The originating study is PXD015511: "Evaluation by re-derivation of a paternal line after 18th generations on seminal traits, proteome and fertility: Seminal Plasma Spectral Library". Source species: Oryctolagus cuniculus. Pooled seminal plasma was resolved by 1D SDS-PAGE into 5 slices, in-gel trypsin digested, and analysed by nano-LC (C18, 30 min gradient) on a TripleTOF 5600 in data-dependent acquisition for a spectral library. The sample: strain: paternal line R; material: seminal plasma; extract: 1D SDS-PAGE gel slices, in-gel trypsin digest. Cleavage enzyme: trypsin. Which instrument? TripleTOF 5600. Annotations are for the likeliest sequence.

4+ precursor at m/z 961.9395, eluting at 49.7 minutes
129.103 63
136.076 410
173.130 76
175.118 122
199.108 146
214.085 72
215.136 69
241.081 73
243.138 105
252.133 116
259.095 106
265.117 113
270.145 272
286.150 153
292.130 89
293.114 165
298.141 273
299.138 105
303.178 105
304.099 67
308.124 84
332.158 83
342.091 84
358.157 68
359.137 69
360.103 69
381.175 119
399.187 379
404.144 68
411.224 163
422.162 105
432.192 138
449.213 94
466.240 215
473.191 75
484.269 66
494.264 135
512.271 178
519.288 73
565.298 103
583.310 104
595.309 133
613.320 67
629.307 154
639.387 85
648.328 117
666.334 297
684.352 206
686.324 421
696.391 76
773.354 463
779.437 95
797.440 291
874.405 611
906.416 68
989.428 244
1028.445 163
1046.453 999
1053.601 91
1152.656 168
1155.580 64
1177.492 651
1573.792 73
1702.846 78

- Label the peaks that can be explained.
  {"136.076": "Imm-Y", "175.118": "y1", "199.108": "b2", "241.081": "int EE-H2O", "252.133": "b3-H2O", "259.095": "int EE", "265.117": "int YE-CO", "270.145": "b3", "286.150": "y2-NH3", "292.130": "int YQ", "293.114": "int YE", "298.141": "int PAE", "303.178": "y2", "304.099": "int MGD", "308.124": "int YGS", "342.091": "int EDD-H2O", "360.103": "int EDD", "381.175": "b4-H2O", "399.187": "b4", "411.224": "int PAEL", "449.213": "y3-NH3", "466.240": "y3", "494.264": "b5-H2O", "512.271": "b5", "519.288": "int KQVY", "583.310": "int PAELTA", "595.309": "b6-H2O", "613.320": "b6", "629.307": "y4", "666.334": "b7-H2O", "684.352": "b7", "686.324": "y5", "773.354": "y6", "779.437": "b8-H2O", "797.440": "b8", "874.405": "y7", "989.428": "y8", "1028.445": "y9-H2O", "1046.453": "y9", "1053.601": "b10", "1152.656": "b11", "1177.492": "y10", "1573.792": "b14", "1702.846": "b15"}

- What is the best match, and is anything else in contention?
  TPAELTAIKQVYEEEYGSSLEDDVMGDTSGYYQR
Estimated confidence: very high

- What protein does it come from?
  Annexin (ANXA5, G1TED6), residues 118 to 151.

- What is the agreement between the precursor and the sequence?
  The calculated m/z is 961.9400, so the error is -0.5 ppm.

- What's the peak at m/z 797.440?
  The signal at m/z 797.440 corresponds to b8, namely the first 8 residues (TPAELTAI), charge 1+.

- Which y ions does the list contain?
  y1, y2, y3, y4, y5, y6, y7, y8, y9 and y10.